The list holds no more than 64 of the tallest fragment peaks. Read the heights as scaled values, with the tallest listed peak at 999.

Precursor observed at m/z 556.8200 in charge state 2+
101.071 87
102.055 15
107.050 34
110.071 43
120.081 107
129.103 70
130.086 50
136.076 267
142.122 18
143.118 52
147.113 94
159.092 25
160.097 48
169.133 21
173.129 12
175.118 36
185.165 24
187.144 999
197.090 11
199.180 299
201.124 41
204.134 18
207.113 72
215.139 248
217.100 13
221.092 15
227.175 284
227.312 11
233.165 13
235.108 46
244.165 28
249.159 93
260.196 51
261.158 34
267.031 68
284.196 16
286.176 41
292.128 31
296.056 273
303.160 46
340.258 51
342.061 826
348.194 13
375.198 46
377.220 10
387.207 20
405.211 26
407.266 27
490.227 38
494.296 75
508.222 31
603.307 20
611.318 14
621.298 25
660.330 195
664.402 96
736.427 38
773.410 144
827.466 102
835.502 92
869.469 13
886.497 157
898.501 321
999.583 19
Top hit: TIAYGISFIK
ID confidence: confident
Chemical formula: C54H85N11O14
Error: -2.1 ppm
Intensity explained: 46%
Cleavages seen: 7 of 9
Protein: DNA repair protein XRCC1 isoform X1 (xrcc1, A0AC58HG74)
Species: Danio rerio
Precursor neutral mass: 1111.625 Da
Order not shown by the fragments: T1-I2, G5-I6
Peak labels:
101.071 87 n/a
102.055 15 n/a
107.050 34 n/a
110.071 43 n/a
120.081 107 F immonium
129.103 70 y1-H2O
130.086 50 y1-NH3
136.076 267 Y immonium
142.122 18 n/a
143.118 52 n/a
147.113 94 y1
159.092 25 n/a
160.097 48 n/a
169.133 21 n/a
173.129 12 internal-IS-CO
175.118 36 n/a
185.165 24 n/a
187.144 999 a2
197.090 11 n/a
199.180 299 n/a
201.124 41 internal-IS
204.134 18 n/a
207.113 72 internal-AY-CO
215.139 248 b2
217.100 13 n/a
221.092 15 internal-YG
227.175 284 n/a
227.312 11 n/a
233.165 13 internal-FI-CO
235.108 46 internal-AY
244.165 28 n/a
249.159 93 n/a
260.196 51 y2
261.158 34 internal-FI
267.031 68 n/a
284.196 16 n/a
286.176 41 b3
292.128 31 internal-AYG
296.056 273 n/a
303.160 46 n/a
340.258 51 n/a
342.061 826 n/a
348.194 13 internal-IAY
375.198 46 n/a
377.220 10 n/a
387.207 20 n/a
405.211 26 internal-IAYG
407.266 27 y3
490.227 38 n/a
494.296 75 y4
508.222 31 n/a
603.307 20 n/a
611.318 14 n/a
621.298 25 n/a
660.330 195 n/a
664.402 96 y6
736.427 38 n/a
773.410 144 n/a
827.466 102 y7
835.502 92 n/a
869.469 13 n/a
886.497 157 n/a
898.501 321 y8
999.583 19 n/a

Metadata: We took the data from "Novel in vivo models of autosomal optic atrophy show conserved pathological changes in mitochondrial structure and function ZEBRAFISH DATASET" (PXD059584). Organism: Danio rerio. Sample conditions: material: larval heads. Peptides were produced with trypsin as the protease. Spectrometer: Q Exactive. Fragment m/z values are singly charged equivalents where a charge could be assigned, and as recorded otherwise.